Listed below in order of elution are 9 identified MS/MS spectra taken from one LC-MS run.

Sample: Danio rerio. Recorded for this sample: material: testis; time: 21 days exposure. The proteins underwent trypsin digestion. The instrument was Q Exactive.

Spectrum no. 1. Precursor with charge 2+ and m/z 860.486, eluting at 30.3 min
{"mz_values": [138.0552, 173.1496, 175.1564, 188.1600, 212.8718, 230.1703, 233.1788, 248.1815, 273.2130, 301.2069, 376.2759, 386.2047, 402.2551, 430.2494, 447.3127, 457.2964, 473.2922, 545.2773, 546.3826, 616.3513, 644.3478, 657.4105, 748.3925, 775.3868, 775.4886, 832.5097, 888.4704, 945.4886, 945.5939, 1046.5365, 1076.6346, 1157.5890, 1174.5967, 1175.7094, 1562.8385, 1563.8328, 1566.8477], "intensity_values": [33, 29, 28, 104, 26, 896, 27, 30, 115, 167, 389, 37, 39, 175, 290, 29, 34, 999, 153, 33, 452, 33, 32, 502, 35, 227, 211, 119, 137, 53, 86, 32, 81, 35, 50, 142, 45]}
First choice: (tmt)-AEDVMIGTQVAK(tmt)
Confidence: very high, 99%
Alternative assignments: none in contention
Formula: C69[13C]8H132N16[15N]2O23S
Theoretical neutral mass: 1718.9643 Da
Backbone bonds with an ion: 11 of 11
Order not fixed by the main ion series: none
What each peak is: 376.2759 = y1 +K(tmt) | 447.3127 = y2 +A | 546.3826 = y3 +V | 775.4886 = y5 +TQ | 832.5097 = y6 +G | 945.5939 = y7 +I | 1076.6346 = y8 +M | 1175.7094 = y9 +V | 301.2069 = b1 +(tmt)-A | 430.2494 = b2 +E | 545.2773 = b3 +D | 644.3478 = b4 +V | 775.3868 = b5 +M | 888.4704 = b6 +I | 945.4886 = b7 +G | 1046.5365 = b8 +T | 1174.5967 = b9 +Q | 657.4105 = y4-NH3 | 273.2130 = a1 | 402.2551 = a2 | 616.3513 = a4 | 386.2047 = GTQV internal | 230.1703 = intact tag

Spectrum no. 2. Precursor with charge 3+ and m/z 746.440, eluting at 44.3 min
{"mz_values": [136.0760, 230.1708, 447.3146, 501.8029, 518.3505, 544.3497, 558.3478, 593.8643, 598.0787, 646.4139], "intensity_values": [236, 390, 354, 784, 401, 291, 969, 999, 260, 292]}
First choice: (tmt)-K(tmt)AESQLAYELQAAK(tmt)
Confidence: high, 90%
Alternative assignments: none in contention
Formula: C92[13C]12H172N21[15N]3O29
Theoretical neutral mass: 2236.3036 Da
Backbone bonds with an ion: 6 of 13
Order not fixed by the main ion series: K1-Q5, Y8-L10, A13-K14
What each peak is: 447.3146 = y2 +AK(tmt) | 518.3505 = y3 +A | 646.4139 = y4 +Q | 501.8029 = b5^2 | 558.3478 = b6^2 +L | 593.8643 = b7^2 +A | 136.0760 = immonium Y | 230.1708 = intact tag

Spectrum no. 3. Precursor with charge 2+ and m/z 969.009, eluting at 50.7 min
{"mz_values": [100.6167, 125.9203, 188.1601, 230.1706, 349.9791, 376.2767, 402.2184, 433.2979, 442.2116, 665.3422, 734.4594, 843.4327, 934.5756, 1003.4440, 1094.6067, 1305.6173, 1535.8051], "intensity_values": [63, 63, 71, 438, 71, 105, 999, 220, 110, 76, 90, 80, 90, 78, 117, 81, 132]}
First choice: (tmt)-GDPC(cam)ALC(cam)SLTSIGK(tmt)
Confidence: high, 90%
Alternative assignments: none in contention
Formula: C76[13C]8H143N19[15N]2O26S2
Theoretical neutral mass: 1936.0164 Da
Backbone bonds with an ion: 6 of 13
Order not fixed by the main ion series: G1-D2, P3-L6, S8-L9, T10-I12
What each peak is: 376.2767 = y1 +K(tmt) | 433.2979 = y2 +G | 734.4594 = y5 +TSI | 934.5756 = y7 +SL | 1094.6067 = y8 +C(cam) | 1535.8051 = y12 | 402.2184 = b2 +(tmt)-GD | 843.4327 = b6 | 1003.4440 = b7 +C(cam) | 442.2116 = PC(cam)AL internal | 230.1706 = intact tag

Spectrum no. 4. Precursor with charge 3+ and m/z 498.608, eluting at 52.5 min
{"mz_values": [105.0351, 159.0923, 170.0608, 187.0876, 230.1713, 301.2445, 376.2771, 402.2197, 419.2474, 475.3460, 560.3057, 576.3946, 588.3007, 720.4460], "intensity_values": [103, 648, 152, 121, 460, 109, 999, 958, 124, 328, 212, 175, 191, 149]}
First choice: (tmt)-GDWWGSTVK(tmt)
Confidence: very high, 99%
Alternative assignments: none in contention
Formula: C64[13C]8H106N14[15N]2O18
Theoretical neutral mass: 1492.8080 Da
Backbone bonds with an ion: 6 of 8
Order not fixed by the main ion series: G1-D2, G5-S6
What each peak is: 376.2771 = y1 +K(tmt) | 475.3460 = y2 +V | 576.3946 = y3 +T | 720.4460 = y5 +GS | 402.2197 = b2 +(tmt)-GD | 588.3007 = b3 +W | 560.3057 = a3 | 159.0923 = immonium W | 230.1713 = intact tag

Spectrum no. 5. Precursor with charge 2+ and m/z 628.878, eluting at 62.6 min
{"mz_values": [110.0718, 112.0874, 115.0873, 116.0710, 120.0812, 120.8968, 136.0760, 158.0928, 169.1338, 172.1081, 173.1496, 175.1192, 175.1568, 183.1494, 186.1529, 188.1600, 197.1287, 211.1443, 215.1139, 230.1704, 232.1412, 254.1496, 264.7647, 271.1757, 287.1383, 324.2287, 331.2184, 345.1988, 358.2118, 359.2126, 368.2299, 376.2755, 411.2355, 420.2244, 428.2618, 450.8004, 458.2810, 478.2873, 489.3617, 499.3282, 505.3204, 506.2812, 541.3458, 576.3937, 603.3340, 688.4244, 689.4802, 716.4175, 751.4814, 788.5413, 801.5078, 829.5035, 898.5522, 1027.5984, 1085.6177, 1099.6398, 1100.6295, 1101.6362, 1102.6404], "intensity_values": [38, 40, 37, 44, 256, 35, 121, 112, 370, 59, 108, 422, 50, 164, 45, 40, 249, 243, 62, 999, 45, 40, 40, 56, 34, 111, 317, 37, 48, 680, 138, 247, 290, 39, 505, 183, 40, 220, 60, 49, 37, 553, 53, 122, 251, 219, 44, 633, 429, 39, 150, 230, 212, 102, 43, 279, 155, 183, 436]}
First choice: (tmt)-EFPLIPVGR
Confidence: very high, 99%
Alternative assignments: none in contention
Formula: C57[13C]4H98N13[15N]O14
Theoretical neutral mass: 1255.7491 Da
Backbone bonds with an ion: 7 of 8
Order not fixed by the main ion series: P6-V7
What each peak is: 175.1192 = y1 +R | 232.1412 = y2 +G | 428.2618 = y4 +PV | 541.3458 = y5 +I | 271.1757 = y5^2 | 751.4814 = y7 +PL | 898.5522 = y8 +F | 359.2126 = b1 +(tmt)-E | 506.2812 = b2 +F | 603.3340 = b3 +P | 716.4175 = b4 +L | 829.5035 = b5 +I | 158.0928 = y1-NH3 | 215.1139 = y2-NH3 | 411.2355 = y4-NH3 | 331.2184 = a1 | 478.2873 = a2 | 688.4244 = a4 | 801.5078 = a5 | 169.1338 = PV-CO internal | 183.1494 = PL-CO internal | 197.1287 = PV internal | 211.1443 = PL internal | 254.1496 = PVG internal | 324.2287 = PLI internal | 358.2118 = FPL internal | 112.0874 = immonium R-NH3 | 120.0812 = immonium F | 230.1704 = intact tag

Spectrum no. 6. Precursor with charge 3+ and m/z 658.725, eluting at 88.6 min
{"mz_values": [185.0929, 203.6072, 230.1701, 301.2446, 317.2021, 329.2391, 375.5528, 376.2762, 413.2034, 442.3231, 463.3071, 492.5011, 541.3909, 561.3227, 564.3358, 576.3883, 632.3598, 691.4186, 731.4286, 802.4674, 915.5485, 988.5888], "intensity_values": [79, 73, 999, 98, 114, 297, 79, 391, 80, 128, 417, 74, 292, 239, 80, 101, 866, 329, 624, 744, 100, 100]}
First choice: (tmt)-SPFAVAIAPSLDLSK(tmt)
Confidence: very high, 99%
Alternative assignments: none in contention
Formula: C86[13C]8H154N18[15N]2O25
Theoretical neutral mass: 1973.1603 Da
Backbone bonds with an ion: 11 of 14
Order not fixed by the main ion series: P2-F3, P9-L11
What each peak is: 376.2762 = y1 +K(tmt) | 463.3071 = y2 +S | 576.3883 = y3 +L | 691.4186 = y4 +D | 988.5888 = y7 +PSL | 317.2021 = b1 +(tmt)-S | 561.3227 = b3 +PF | 632.3598 = b4 +A | 731.4286 = b5 +V | 802.4674 = b6 +A | 915.5485 = b7 +I | 185.0929 = PS internal | 413.2034 = PSLD internal | 230.1701 = intact tag

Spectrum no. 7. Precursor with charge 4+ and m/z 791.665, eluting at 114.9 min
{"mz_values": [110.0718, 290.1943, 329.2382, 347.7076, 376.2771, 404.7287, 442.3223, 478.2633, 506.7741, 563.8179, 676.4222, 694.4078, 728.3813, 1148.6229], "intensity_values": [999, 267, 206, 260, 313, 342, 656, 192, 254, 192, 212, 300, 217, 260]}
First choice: (tmt)-VIHDNFGIEEALM(ox)TTVHAYTATQK(tmt)
Confidence: high, 90%
Alternative assignments: none in contention
Formula: C135[13C]8H225N33[15N]2O43S
Theoretical neutral mass: 3162.6425 Da
Backbone bonds with an ion: 10 of 23
Order not fixed by the main ion series: I8-V16, H17-T20, A21-Q23
What each peak is: 376.2771 = y1 +K(tmt) | 676.4222 = y4 +ATQ | 1148.6229 = y8 | 329.2382 = b1 +(tmt)-V | 442.3223 = b2 +I | 290.1943 = b3^2 +H | 694.4078 = b4 +D | 347.7076 = b4^2 | 404.7287 = b5^2 +N | 478.2633 = b6^2 +F | 506.7741 = b7^2 +G | 110.0718 = immonium H

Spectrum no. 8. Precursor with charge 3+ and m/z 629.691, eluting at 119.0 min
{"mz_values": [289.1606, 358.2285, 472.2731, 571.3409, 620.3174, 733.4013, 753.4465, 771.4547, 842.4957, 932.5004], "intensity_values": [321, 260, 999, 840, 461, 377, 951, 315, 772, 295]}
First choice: (tmt)-QNVLSAIAQLSLMGGR
Confidence: very high, 99%
Alternative assignments: none in contention
Formula: C78[13C]4H144N23[15N]O24S
Theoretical neutral mass: 1886.0611 Da
Backbone bonds with an ion: 9 of 15
Order not fixed by the main ion series: L4-S5, A8-Q9, S11-M13, G14-R16
What each peak is: 289.1606 = y3 +GGR | 620.3174 = y6 +SLM | 733.4013 = y7 +L | 932.5004 = y9 +AQ | 358.2285 = b1 +(tmt)-Q | 472.2731 = b2 +N | 571.3409 = b3 +V | 771.4547 = b5 +LS | 842.4957 = b6 +A | 753.4465 = b5-H2O

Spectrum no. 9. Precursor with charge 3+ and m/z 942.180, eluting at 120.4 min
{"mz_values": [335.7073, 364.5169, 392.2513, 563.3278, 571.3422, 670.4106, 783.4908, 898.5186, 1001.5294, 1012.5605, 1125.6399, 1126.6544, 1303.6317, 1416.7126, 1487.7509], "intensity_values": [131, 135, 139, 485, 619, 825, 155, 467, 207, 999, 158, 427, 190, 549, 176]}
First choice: (tmt)-INNVIDNLIVAPGNFEVQIEEVR
Confidence: high, 90%
Alternative assignments: none in contention
Formula: C123[13C]4H207N32[15N]O39
Theoretical neutral mass: 2823.5333 Da
Backbone bonds with an ion: 9 of 22
Order not fixed by the main ion series: I1-N3, I9-V10, P12-F15, E16-R23
What each peak is: 1001.5294 = y8 | 1416.7126 = y12 | 1487.7509 = y13 +A | 571.3422 = b3 +(tmt)-INN | 670.4106 = b4 +V | 783.4908 = b5 +I | 898.5186 = b6 +D | 1012.5605 = b7 +N | 1125.6399 = b8 +L